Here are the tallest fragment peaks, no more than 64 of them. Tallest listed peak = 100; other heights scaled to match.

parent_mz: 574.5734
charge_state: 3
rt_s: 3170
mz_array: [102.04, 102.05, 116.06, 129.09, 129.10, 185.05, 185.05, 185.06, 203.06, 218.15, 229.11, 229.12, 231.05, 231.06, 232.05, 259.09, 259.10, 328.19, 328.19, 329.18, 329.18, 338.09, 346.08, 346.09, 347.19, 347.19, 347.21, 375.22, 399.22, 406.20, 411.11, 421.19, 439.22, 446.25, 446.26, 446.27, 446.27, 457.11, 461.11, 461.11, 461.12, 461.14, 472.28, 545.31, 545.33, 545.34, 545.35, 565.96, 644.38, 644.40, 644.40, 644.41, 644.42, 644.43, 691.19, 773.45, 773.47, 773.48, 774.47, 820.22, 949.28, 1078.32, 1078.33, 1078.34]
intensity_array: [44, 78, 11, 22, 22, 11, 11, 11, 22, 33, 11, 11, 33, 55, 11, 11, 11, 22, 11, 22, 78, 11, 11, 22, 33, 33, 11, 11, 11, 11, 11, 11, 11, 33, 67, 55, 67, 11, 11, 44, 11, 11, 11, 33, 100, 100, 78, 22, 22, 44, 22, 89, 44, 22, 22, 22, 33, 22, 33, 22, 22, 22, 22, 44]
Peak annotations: y5 at 545.33; y3-18 at 329.18; y4 at 446.26; b2 at 231.06; b4 at 461.11; y6 at 644.40; y2 at 218.15; y3 at 347.19; internal EVV at 328.19; b3 at 346.09; y7 at 773.45; b7 at 820.22; b9 at 1078.32
ID: DDDDDDEEEVVVEAK, 99%
Mods: none
Elemental formula: C68H104N16O36
Calculated monoisotopic mass: 1720.6799 Da
Bond coverage: 10 of 14
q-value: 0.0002
Protein's organism: Chlamydomonas reinhardtii
Stretches of unproven order: D5-E7, A14-K15

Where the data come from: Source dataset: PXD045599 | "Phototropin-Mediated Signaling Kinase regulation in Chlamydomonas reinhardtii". Sample from Chlamydomonas reinhardtii. The digest was prepared with trypsin. Measured on TripleTOF 5600.